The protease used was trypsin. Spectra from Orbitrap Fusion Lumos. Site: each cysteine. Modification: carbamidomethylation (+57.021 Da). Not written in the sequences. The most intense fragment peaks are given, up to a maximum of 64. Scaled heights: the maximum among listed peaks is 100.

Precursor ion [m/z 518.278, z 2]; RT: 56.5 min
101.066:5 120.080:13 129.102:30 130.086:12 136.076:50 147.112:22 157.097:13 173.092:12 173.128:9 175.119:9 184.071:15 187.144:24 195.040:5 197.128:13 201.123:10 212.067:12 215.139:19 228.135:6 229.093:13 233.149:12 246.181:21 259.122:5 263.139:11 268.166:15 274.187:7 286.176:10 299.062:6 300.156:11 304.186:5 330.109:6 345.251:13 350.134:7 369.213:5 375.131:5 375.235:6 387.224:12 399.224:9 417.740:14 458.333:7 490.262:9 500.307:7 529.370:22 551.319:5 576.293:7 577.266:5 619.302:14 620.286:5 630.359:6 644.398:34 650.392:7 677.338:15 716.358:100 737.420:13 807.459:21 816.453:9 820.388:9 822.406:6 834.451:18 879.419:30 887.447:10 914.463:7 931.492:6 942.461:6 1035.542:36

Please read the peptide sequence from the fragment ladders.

The precursor, m/z 518.278 with charge state 2+, has neutral mass 1034.541 Da.

y fragments, read from the C-terminus, starting with one water and one proton (19.018):
y1 147.112: +128.094 = K
y2 246.181: +99.069 = V
y3 345.251: +99.070 = V
y4 458.333: +113.082 = L/I
y5 529.370: +71.037 = A
y6 644.398: +115.028 = D
y7 807.459: +163.061 = Y
Spacing between the final y ion and MH+: 228.09 = a gap, perhaps M + P, or N + N

Together the steps give [228.09 Da]YDALVVK, with each open stretch written as its mass. Read L as L or I.

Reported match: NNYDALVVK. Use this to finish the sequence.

228.09 Da is NN, whose residues add up to 228.086.
Whole peptide: calculated 1034.540 Da, measured 1034.541.

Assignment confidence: 99%
Interpreted peaks: 147.112 [y1], 246.181 [y2], 345.251 [y3], 458.333 [y4], 529.370 [y5], 644.398 [y6], 807.459 [y7], 229.093 [b2], 129.102 [y1-H2O], 130.086 [y1-NH3], 212.067 [b2-NH3], 375.131 [b3-NH3], 1035.542 [precursor], 300.156 [internal DAL], 350.134 [internal YDA], 399.224 [internal DALV], 136.076 [imm Y]